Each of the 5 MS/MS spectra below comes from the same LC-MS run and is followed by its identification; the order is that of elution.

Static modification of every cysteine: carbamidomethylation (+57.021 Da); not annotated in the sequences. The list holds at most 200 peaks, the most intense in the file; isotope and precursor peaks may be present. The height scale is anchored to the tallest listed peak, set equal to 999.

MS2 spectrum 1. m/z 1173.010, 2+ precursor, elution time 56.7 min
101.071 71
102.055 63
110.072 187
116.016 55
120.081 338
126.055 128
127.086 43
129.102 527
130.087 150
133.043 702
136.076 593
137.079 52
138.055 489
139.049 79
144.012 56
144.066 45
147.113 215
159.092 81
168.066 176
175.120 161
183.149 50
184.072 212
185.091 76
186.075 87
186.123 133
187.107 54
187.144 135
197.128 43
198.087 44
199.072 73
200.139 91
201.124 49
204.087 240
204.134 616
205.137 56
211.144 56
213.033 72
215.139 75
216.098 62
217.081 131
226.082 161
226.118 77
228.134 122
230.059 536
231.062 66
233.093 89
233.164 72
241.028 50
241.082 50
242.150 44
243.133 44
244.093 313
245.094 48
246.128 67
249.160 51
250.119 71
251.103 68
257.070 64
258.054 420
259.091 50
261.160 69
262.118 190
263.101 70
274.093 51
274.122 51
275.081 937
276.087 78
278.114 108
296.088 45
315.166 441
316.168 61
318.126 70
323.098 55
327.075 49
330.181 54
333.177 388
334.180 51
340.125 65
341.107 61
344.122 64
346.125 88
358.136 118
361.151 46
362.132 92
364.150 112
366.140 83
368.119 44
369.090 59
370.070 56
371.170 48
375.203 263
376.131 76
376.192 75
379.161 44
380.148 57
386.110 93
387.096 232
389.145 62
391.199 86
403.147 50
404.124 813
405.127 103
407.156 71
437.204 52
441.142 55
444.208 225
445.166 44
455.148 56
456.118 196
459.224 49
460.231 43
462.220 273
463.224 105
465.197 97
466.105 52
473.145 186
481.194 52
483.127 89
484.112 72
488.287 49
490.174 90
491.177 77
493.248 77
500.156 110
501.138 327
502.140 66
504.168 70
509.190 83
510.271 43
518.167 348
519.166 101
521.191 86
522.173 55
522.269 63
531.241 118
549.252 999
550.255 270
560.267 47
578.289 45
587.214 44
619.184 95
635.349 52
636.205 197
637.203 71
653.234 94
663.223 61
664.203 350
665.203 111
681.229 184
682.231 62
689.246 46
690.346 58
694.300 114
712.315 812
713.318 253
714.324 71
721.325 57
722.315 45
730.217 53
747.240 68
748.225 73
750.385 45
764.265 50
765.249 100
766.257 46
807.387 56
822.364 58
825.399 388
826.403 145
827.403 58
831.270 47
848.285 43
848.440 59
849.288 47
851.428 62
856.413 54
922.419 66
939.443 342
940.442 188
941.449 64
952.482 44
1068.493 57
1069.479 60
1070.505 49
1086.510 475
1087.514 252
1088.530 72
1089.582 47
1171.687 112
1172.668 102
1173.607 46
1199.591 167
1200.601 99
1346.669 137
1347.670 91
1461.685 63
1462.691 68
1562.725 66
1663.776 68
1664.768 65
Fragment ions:
* 549.252 = y5
* 275.081 = b2
* 404.124 = b3
* 712.315 = y6
* 133.043 = a1
* 204.134 = y2
* 136.076 = imm Y
* 129.102 = y1-H2O
* 1086.510 = y9
* 315.166 = y3-H2O
* 258.054 = b2-NH3
* 333.177 = y3
* 825.399 = y7
* 664.203 = b5-NH3
* 518.167 = b4
* 939.443 = y8
* 120.081 = imm F
* 501.138 = b4-NH3
* 244.093 = int(NE)
* 462.220 = y4
* 550.255 = y5 13C
* 375.203 = int(IFN)
* 713.318 = y6 13C
* 1087.514 = y9 13C
* 387.096 = b3-NH3
* 444.208 = y4-H2O
* 147.113 = y1
* 262.118 = int(FN)
* 940.442 = y8 13C
* 681.229 = b5
* 1199.591 = y10
* 226.082 = int(NE-H2O)
* 130.087 = y1-NH3
* 826.403 = y7 13C
* 1346.669 = y11
* 186.123 = y2-H2O
* 217.081 = int(TD)
* 228.134 = int(NL)
* 358.136 = int(NEN)
* 531.241 = y5-H2O
* 694.300 = y6-H2O
* 364.150 = int(TDF)
* 665.203 = b5-NH3 13C
* 500.156 = b4-H2O
* 278.114 = int(NY)
* 463.224 = y4 13C
* 405.127 = b3 13C
* 519.166 = b4 13C
* 765.249 = b6-NH3
* 1200.601 = y10 13C
* 465.197 = int(TTDF)
* 653.234 = a5
* 386.110 = b3-H2O
* 362.132 = int(YSE-H2O)
* 1347.670 = y11 13C
* 200.139 = int(NL-CO)
* 490.174 = a4
* 233.093 = int(YS-H2O)
* 346.125 = int(SEE)
* 391.199 = int(NLY)
* 509.190 = int(YSEE)
* 276.087 = b2 13C
* 376.131 = a3
* 199.072 = int(TD-H2O)
* 233.164 = int(FI-CO)
* 250.119 = int(NY-CO)
* 407.156 = int(ENY)
* 714.324 = y6 13C2
* 263.101 = int(DF)
* 261.160 = int(FI)
* 1663.776 = y14
* 251.103 = int(YS)
* 1462.691 = y12 13C
* 922.419 = y8-NH3
* 1562.725 = y13
* 502.140 = b4-NH3 13C
* 340.125 = int(NEN-H2O)
* 1664.768 = y14 13C
* 941.449 = y8 13C2
* 257.070 = b2-H2O
* 102.055 = imm E
* 1461.685 = y12
* 522.269 = int(FIFN)
* 216.098 = int(NE-CO)
* 389.145 = int(ENY-H2O)
* 682.231 = b5 13C
* 316.168 = y3-H2O 13C
* 663.223 = b5-H2O
* 1069.479 = y9-NH3
* 827.403 = y7 13C2
* 380.148 = int(YSE)
* 1068.493 = y9-H2O
* 807.387 = y7-H2O
* 205.137 = y2 13C
* 187.107 = y2-NH3
* 137.079 = imm Y 13C
* 481.194 = int(YTTD)
* 334.180 = y3 13C
* 259.091 = int(EE)
* 764.265 = b6-H2O
* 403.147 = int(SEEG)
* 241.082 = int(EE-H2O)
* 488.287 = int(IFNL)
* 245.094 = int(NE) 13C
* 766.257 = b6-NH3 13C
* 361.151 = int(NYT-H2O)
* 379.161 = int(NYT)
Peptide call: CNENYTTDFIFNLYSEEGK as its M+1 isotope, probability 90%
Molecular formula: C103H146N24O37S
Theoretical neutral mass: 2343.0001 Da
Backbone bonds with an ion: 17 of 18
From protein: ATP-dependent 6-phosphofructokinase, muscle type (PFKM, P08237)
Species: Homo sapiens
Order not fixed by the main ion series: C1-N2

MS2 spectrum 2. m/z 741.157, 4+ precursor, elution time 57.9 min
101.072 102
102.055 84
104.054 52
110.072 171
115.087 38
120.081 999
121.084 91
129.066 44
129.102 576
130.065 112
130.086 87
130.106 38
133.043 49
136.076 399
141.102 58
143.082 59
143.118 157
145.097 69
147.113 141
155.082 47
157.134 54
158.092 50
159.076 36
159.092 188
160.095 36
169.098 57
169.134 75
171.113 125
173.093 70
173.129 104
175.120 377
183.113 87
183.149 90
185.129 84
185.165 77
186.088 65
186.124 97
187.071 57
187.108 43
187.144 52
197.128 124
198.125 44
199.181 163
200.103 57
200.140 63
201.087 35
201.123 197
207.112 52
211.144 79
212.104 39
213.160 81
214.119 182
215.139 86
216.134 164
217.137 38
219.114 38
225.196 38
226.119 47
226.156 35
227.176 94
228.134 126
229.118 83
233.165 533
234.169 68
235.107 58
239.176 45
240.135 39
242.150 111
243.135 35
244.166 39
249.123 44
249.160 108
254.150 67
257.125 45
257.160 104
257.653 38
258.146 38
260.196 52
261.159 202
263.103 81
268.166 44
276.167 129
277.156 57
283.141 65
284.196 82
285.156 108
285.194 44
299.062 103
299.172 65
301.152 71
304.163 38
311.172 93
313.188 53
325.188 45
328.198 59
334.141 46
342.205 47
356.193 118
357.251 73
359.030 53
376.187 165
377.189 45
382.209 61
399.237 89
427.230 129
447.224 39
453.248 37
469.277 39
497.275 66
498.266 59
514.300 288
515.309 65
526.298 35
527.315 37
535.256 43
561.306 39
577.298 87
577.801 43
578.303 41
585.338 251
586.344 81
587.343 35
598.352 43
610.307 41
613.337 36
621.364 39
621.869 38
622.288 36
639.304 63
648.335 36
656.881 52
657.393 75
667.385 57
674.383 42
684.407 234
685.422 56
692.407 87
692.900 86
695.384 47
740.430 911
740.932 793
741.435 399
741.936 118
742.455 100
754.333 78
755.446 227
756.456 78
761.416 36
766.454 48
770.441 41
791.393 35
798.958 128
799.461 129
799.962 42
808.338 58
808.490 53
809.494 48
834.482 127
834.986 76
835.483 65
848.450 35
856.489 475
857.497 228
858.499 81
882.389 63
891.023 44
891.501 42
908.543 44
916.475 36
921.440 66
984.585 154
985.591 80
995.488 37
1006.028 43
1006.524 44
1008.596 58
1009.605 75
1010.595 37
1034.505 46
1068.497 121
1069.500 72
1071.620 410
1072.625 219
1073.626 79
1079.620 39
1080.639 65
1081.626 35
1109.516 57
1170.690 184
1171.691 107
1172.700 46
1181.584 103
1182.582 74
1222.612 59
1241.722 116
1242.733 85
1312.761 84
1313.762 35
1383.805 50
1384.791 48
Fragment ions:
* 120.081 = imm F
* 233.165 = a2
* 856.489 = y8
* 1071.620 = y10
* 175.120 = y1
* 514.300 = y4
* 585.338 = y5
* 684.407 = y6
* 857.497 = y8 13C
* 755.446 = y7
* 1072.625 = y10 13C
* 261.159 = b2
* 201.123 = int(DL-CO)
* 1170.690 = y11
* 214.119 = int(GGV)
* 376.187 = b3
* 216.134 = int(SK)
* 199.181 = int(LL-CO)
* 143.118 = int(VA-CO)
* 984.585 = y9
* 799.461 = y17²⁺ 13C
* 798.958 = y17²⁺
* 834.482 = y18²⁺
* 228.134 = int(GVA)
* 171.113 = int(VA)
* 1068.497 = b10
* 1241.722 = y12
* 242.150 = int(LAG)
* 285.156 = int(AGGV)
* 1171.691 = y11 13C
* 1181.584 = b11
* 101.072 = int(AG-CO)
* 186.124 = int(GK)
* 227.176 = int(LL)
* 121.084 = imm F 13C
* 183.149 = int(PI-CO)
* 399.237 = y3-H2O
* 692.407 = y14²⁺
* 215.139 = int(IE-CO)
* 1242.733 = y12 13C
* 102.055 = imm E
* 185.129 = int(LA)
* 1312.761 = y13
* 229.118 = int(DL)
* 858.499 = y8 13C2
* 263.103 = int(FD)
* 586.344 = y5 13C
* 985.591 = y9 13C
* 211.144 = int(PI)
* 1073.626 = y10 13C2
* 834.986 = y18²⁺ 13C
* 1182.582 = b11 13C
* 1069.500 = b10 13C
* 301.152 = int(GKD)
* 173.093 = int(TA)
* 145.097 = int(TA-CO)
* 234.169 = a2 13C
* 497.275 = y4-NH3
* 299.172 = int(LAGG)
* 835.483 = y18²⁺ 13C2
* 186.088 = int(AGG)
* 143.082 = int(AA)
* 141.102 = int(AP-CO)
* 235.107 = int(SF)
* 187.071 = int(DA)
* 667.385 = y6-NH3
* 169.098 = int(AP)
* 157.134 = int(LA-CO)
* 313.188 = int(VAAA)
* 656.881 = y13²⁺
* 207.112 = int(SF-CO)
* 1383.805 = y14
* 158.092 = y1-NH3
* 342.205 = int(DLL)
* 155.082 = int(TA-H2O)
* 1172.700 = y11 13C2
* 334.141 = int(FDA)
* 377.189 = b3 13C
* 891.023 = y19²⁺
* 198.125 = int(SK-H2O)
* 129.066 = int(AG)
* 268.166 = int(VAP)
* 187.108 = int(VS)
* 799.962 = y17²⁺ 13C2
* 770.441 = y16²⁺
* 240.135 = int(AVS-H2O)
* 447.224 = b4
* 621.364 = y12²⁺
* 257.653 = y4²⁺
* 115.087 = int(AA-CO)
* 621.869 = y12²⁺ 13C
* 217.137 = int(SK) 13C
* 258.146 = int(AVS)
* 304.163 = y2
* 159.076 = int(AS)
* 1313.762 = y13 13C
* 243.135 = int(IE)
* 587.343 = y5 13C2
Peptide call: LFDASSFGKDLLAGGVAAAVSKTAVAPIER, probability 99%
Molecular formula: C133H217N35O41
Theoretical neutral mass: 2960.5971 Da
Backbone bonds with an ion: 21 of 29
From protein: ADP/ATP translocase 4 (SLC25A31, Q9H0C2)
Species: Homo sapiens
Order not fixed by the main ion series: L1-F2, S5-D10, G15-V16, P27-I28

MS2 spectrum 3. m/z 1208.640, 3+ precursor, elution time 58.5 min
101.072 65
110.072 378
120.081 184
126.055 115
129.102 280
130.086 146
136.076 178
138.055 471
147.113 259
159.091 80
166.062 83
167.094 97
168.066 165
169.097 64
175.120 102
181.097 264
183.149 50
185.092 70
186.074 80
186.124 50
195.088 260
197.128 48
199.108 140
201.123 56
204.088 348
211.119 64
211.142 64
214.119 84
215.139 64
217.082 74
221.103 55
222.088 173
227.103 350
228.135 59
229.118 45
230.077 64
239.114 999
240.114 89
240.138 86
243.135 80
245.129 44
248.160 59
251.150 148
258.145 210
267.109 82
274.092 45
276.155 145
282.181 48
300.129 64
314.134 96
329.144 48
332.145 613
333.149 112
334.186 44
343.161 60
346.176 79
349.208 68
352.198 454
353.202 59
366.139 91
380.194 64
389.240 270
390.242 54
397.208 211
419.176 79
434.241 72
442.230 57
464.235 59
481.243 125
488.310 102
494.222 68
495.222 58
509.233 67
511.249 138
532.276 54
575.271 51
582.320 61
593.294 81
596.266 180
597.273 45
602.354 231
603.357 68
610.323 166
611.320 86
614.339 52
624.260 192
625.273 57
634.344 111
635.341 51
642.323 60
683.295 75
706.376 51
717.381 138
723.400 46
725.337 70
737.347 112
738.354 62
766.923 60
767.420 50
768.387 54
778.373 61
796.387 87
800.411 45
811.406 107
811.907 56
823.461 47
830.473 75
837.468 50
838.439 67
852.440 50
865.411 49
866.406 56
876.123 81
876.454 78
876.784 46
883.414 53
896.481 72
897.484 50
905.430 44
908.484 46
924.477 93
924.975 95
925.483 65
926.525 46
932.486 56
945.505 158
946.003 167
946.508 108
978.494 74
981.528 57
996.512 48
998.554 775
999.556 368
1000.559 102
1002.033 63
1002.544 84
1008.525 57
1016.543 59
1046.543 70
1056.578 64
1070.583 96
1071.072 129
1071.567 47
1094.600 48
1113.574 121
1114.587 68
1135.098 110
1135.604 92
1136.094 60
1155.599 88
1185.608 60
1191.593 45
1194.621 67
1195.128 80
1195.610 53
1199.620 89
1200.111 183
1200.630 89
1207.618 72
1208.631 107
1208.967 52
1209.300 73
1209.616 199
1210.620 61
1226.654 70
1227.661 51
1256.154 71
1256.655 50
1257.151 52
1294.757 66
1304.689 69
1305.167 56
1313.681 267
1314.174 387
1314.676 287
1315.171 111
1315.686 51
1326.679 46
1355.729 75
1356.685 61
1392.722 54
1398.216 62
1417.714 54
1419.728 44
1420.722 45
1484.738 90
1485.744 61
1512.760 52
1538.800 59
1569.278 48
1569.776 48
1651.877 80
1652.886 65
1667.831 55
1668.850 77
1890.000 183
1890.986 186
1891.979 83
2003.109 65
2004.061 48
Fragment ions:
* 239.114 = b2
* 998.554 = y9
* 352.198 = b3
* 1314.174 = b23²⁺ 13C
* 110.072 = imm H
* 999.556 = y9 13C
* 1314.676 = b23²⁺ 13C2
* 129.102 = y1-H2O
* 389.240 = y3
* 1313.681 = b23²⁺
* 147.113 = y1
* 602.354 = y5
* 397.208 = int(LDPA)
* 258.145 = y2-H2O
* 1200.111 = b21²⁺ 13C
* 1890.000 = b17
* 596.266 = b5
* 946.003 = b17²⁺ 13C
* 610.323 = int(PALDNV)
* 945.505 = b17²⁺
* 251.150 = int(HL)
* 130.086 = y1-NH3
* 276.155 = y2
* 717.381 = y6
* 511.249 = int(PALDN)
* 481.243 = b4
* 1113.574 = y10
* 1315.171 = b23²⁺ 13C3
* 1135.098 = b20²⁺
* 946.508 = b17²⁺ 13C2
* 811.406 = y14²⁺
* 1208.631 = p³⁺
* 488.310 = y4
* 1000.559 = y9 13C2
* 1070.583 = b19²⁺
* 1135.604 = b20²⁺ 13C
* 1484.738 = y13
* 1199.620 = b21²⁺
* 796.387 = b7
* 214.119 = int(NV)
* 267.109 = int(HE)
* 243.135 = int(LE)
* 1355.729 = y12
* 830.473 = y7
* 683.295 = b6
* 978.494 = b9-H2O
* 1209.300 = p³⁺ 13C2
* 1256.154 = b22²⁺
* 1046.543 = y18²⁺
* 1226.654 = y11
* 1304.689 = b23-H2O²⁺
* 1114.587 = y10 13C
* 603.357 = y5 13C
* 509.233 = int(IHEE)
* 2003.109 = b18
* 215.139 = int(LE-CO)
* 211.119 = a2
* 169.097 = int(PA)
* 230.077 = int(DN)
* 380.194 = int(HLE)
* 1002.033 = b18²⁺
* 1485.744 = y13 13C
* 778.373 = b7-H2O
* 766.923 = b14²⁺
* 343.161 = int(LDN)
* 353.202 = b3 13C
* 495.222 = int(HLED)
* 442.230 = int(LDNV)
* 981.528 = y9-NH3
* 201.123 = int(SL)
* 811.907 = y14²⁺ 13C
* 1305.167 = b23-NH3²⁺
* 221.103 = b2-H2O
* 390.242 = y3 13C
* 768.387 = a7
* 883.414 = b8
* 1257.151 = b22²⁺ 13C2
* 1208.967 = p³⁺ 13C
* 1227.661 = y11 13C
* 1256.655 = b22²⁺ 13C
* 767.420 = b14²⁺ 13C
* 186.124 = int(NV-CO)
* 865.411 = b8-H2O
* 282.181 = int(PAL)
* 329.144 = int(DNV)
* 996.512 = b9
* 823.461 = b15²⁺
* 597.273 = b5 13C
* 1191.593 = b11-H2O
* 229.118 = int(DI)
* 334.186 = b3-H2O
Peptide call: THLEDSLSLGRPLLIEDIHEELDPALDNVLEK, probability 90%
Molecular formula: C159H259N41O55
Theoretical neutral mass: 3622.8730 Da
Backbone bonds with an ion: 24 of 31
From protein: Dynein axonemal heavy chain 8 (DNAH8, Q96JB1)
Species: Homo sapiens
Order not fixed by the main ion series: T1-H2, G10-L14, E16-D17, P24-A25

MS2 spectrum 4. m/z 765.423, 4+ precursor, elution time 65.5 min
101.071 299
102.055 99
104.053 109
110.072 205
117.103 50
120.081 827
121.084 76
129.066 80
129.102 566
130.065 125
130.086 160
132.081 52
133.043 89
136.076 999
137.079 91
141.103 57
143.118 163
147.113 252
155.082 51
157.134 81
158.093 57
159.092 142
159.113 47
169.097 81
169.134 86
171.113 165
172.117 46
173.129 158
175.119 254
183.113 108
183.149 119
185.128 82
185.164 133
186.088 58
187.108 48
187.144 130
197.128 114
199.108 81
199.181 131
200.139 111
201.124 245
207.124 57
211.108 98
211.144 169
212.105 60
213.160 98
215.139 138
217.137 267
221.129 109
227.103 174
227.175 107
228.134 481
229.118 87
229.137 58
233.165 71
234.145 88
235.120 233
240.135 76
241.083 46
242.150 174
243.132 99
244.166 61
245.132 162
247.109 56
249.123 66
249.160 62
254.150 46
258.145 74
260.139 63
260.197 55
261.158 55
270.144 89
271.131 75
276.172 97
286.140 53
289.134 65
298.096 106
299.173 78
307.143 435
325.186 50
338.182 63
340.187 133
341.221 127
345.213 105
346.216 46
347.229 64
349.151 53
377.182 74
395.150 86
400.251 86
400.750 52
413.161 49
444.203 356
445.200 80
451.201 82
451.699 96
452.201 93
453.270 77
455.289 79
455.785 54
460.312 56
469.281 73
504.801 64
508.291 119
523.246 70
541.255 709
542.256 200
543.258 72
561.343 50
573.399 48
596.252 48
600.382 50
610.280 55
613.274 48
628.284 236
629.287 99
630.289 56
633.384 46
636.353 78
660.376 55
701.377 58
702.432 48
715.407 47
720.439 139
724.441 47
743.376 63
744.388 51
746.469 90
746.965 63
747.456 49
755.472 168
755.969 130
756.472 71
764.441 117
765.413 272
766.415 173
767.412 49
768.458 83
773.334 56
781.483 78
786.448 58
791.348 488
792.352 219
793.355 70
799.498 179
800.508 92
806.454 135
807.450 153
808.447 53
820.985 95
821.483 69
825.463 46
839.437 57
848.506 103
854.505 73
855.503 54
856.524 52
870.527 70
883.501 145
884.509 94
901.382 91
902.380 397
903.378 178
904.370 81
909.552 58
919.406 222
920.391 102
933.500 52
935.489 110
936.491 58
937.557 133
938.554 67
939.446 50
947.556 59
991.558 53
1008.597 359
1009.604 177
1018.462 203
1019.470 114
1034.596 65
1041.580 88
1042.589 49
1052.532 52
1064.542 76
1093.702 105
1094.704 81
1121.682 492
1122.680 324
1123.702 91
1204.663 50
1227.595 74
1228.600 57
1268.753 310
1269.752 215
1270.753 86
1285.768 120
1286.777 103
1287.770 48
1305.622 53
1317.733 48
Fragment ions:
* 136.076 = imm Y
* 120.081 = imm F
* 541.255 = y4
* 129.102 = y1-H2O
* 1121.682 = b10
* 791.348 = y6
* 228.134 = b2
* 307.143 = y2
* 902.380 = y7-NH3
* 1008.597 = b9
* 444.203 = y3
* 1122.680 = b10 13C
* 1268.753 = b11
* 101.071 = imm Q
* 217.137 = int(LM-CO)
* 147.113 = y1
* 201.124 = int(IS)
* 628.284 = y5
* 235.120 = int(PH)
* 919.406 = y7
* 792.352 = y6 13C
* 1269.752 = b11 13C
* 110.072 = imm H
* 1018.462 = y8
* 542.256 = y4 13C
* 903.378 = y7-NH3 13C
* 1009.604 = b9 13C
* 755.472 = b13²⁺
* 171.113 = int(VA)
* 143.118 = int(VA-CO)
* 245.132 = int(LM)
* 130.086 = y1-NH3
* 173.129 = int(IS-CO)
* 185.164 = int(LV-CO)
* 937.557 = b8
* 755.969 = b13²⁺ 13C
* 341.221 = b3
* 1019.470 = y8 13C
* 200.139 = a2
* 104.053 = imm M
* 183.113 = int(IS-H2O)
* 298.096 = int(HC)
* 629.287 = y5 13C
* 211.108 = b2-NH3
* 213.160 = int(LV)
* 276.172 = int(FK)
* 451.699 = y7-NH3²⁺
* 820.985 = b14²⁺
* 452.201 = y7-NH3²⁺ 13C
* 901.382 = y7-H2O
* 137.079 = imm Y 13C
* 746.469 = b13-H2O²⁺
* 133.043 = imm C(cam)
* 1270.753 = b11 13C2
* 395.150 = int(PHC)
* 185.128 = int(AI)
* 451.201 = y7-H2O²⁺
* 157.134 = int(AI-CO)
* 121.084 = imm F 13C
* 271.131 = y4²⁺
* 469.281 = b8²⁺
* 543.258 = y4 13C2
* 233.165 = int(IF-CO)
* 756.472 = b13²⁺ 13C2
* 523.246 = y4-H2O
* 793.355 = y6 13C2
* 821.483 = b14²⁺ 13C
* 938.554 = b8 13C
* 289.134 = y2-H2O
* 504.801 = b9²⁺
* 746.965 = b13-H2O²⁺ 13C
* 229.137 = b2 13C
* 207.124 = int(PH-CO)
* 630.289 = y5 13C2
* 773.334 = y6-H2O
* 261.158 = int(IF)
* 610.280 = y5-H2O
* 991.558 = b9-NH3
* 1305.622 = y11
* 561.343 = b10²⁺
* 724.441 = b6
* 172.117 = int(VA) 13C
Peptide call: LNLVQRNVAIFKLMISSIVQYSPHCK, probability 99%
Molecular formula: C138H228N38O36S2
Theoretical neutral mass: 3057.6620 Da
Backbone bonds with an ion: 18 of 25
From protein: L-lactate dehydrogenase A-like 6B (LDHAL6B, Q9BYZ2)
Species: Homo sapiens
Order not fixed by the main ion series: L1-N2, V4-R6, N7-V8, K12-L13, S16-I18

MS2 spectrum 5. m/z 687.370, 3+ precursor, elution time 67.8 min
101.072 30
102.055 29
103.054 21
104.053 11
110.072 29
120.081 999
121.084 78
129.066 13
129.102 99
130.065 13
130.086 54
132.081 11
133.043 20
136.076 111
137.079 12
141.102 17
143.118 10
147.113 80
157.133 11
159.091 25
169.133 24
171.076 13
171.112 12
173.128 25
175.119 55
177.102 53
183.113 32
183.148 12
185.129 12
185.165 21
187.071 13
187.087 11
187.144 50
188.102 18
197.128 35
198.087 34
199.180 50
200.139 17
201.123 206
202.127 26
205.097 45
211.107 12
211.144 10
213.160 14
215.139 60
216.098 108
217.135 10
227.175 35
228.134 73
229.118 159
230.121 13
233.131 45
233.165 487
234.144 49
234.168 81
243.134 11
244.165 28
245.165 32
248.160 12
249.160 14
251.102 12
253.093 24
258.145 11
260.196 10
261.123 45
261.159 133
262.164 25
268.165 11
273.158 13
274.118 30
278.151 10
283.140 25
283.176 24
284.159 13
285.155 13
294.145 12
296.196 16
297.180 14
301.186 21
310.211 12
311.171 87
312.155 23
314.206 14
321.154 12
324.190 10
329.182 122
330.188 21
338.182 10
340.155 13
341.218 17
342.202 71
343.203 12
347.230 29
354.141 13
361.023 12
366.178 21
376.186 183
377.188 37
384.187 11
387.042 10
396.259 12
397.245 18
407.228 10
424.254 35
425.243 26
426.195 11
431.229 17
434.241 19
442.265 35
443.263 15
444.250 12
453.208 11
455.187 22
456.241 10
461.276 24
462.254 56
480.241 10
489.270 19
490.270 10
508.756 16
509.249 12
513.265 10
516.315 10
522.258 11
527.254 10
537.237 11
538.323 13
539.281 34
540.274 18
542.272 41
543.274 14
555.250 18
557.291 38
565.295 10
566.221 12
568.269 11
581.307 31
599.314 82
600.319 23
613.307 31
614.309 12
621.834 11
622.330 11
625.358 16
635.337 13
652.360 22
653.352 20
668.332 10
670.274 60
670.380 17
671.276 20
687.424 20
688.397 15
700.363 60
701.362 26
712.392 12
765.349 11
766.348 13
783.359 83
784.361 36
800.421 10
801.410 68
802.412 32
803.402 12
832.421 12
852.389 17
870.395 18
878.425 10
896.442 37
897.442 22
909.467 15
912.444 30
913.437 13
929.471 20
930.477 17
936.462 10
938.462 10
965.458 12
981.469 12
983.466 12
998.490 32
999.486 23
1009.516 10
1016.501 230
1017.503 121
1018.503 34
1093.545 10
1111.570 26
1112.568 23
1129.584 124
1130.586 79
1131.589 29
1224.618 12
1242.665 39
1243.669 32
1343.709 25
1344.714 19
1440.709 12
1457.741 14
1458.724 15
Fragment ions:
* 120.081 = imm F
* 233.165 = a2
* 1016.501 = y9
* 201.123 = int(IS)
* 376.186 = b3
* 229.118 = int(LD)
* 261.159 = b2
* 1129.584 = y10
* 329.182 = int(ISQ)
* 1017.503 = y9 13C
* 216.098 = int(SQ)
* 129.102 = y1-H2O
* 311.171 = int(ISQ-H2O)
* 599.314 = y5
* 234.168 = a2 13C
* 147.113 = y1
* 1130.586 = y10 13C
* 121.084 = imm F 13C
* 342.202 = int(LDI)
* 801.410 = y7
* 700.363 = y6
* 215.139 = int(TL)
* 462.254 = y4
* 130.086 = y1-NH3
* 199.180 = int(IL-CO)
* 187.144 = int(TL-CO)
* 234.144 = y2
* 1242.665 = y11
* 377.188 = b3 13C
* 197.128 = int(TL-H2O)
* 227.175 = int(IL)
* 442.265 = int(LISQ)
* 198.087 = int(SQ-H2O)
* 1018.503 = y9 13C2
* 802.412 = y7 13C
* 1243.669 = y11 13C
* 998.490 = y9-H2O
* 183.113 = int(IS-H2O)
* 581.307 = y5-H2O
* 912.444 = y8-NH3
* 101.072 = imm Q
* 347.230 = y3
* 110.072 = imm H
* 1131.589 = y10 13C2
* 202.127 = int(IS) 13C
* 1111.570 = y10-H2O
* 701.362 = y6 13C
* 1343.709 = y12
* 173.128 = int(IS-CO)
* 262.164 = b2 13C
* 253.093 = int(HD)
* 461.276 = a4
* 999.486 = y9-H2O 13C
* 1112.568 = y10-H2O 13C
* 600.319 = y5 13C
* 455.187 = int(TTHD)
* 330.188 = int(ISQ) 13C
* 366.178 = int(HDL)
* 929.471 = y8
* 1344.714 = y12 13C
* 489.270 = b4
* 188.102 = int(SQ-CO)
* 930.477 = y8 13C
* 296.196 = int(LIS-H2O)
* 508.756 = y9²⁺
* 314.206 = int(LIS)
* 230.121 = int(LD) 13C
* 354.141 = int(THD)
* 343.203 = int(LDI) 13C
* 444.250 = y4-H2O
* 622.330 = y11²⁺ 13C
* 621.834 = y11²⁺
* 453.208 = int(HDLS)
* 565.295 = y10²⁺
* 800.421 = b7-H2O
* 490.270 = b4 13C
Peptide call: FLDILN[Deamidated]TLISQTTHDLSK, probability 95%
Molecular formula: C92H150N22O31
Theoretical neutral mass: 2059.0837 Da
Backbone bonds with an ion: 15 of 17
From protein: Dynein axonemal heavy chain 8 (DNAH8, Q96JB1)
Species: Homo sapiens
Order not fixed by the main ion series: F1-L2, L5-N6

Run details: Source organism: Homo sapiens. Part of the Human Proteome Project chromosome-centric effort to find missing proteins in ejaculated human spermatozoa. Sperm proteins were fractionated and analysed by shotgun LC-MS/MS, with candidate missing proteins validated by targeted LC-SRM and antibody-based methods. The sample: material: ejaculated spermatozoa. Cleaved with trypsin. Method used for fragmentation: HCD.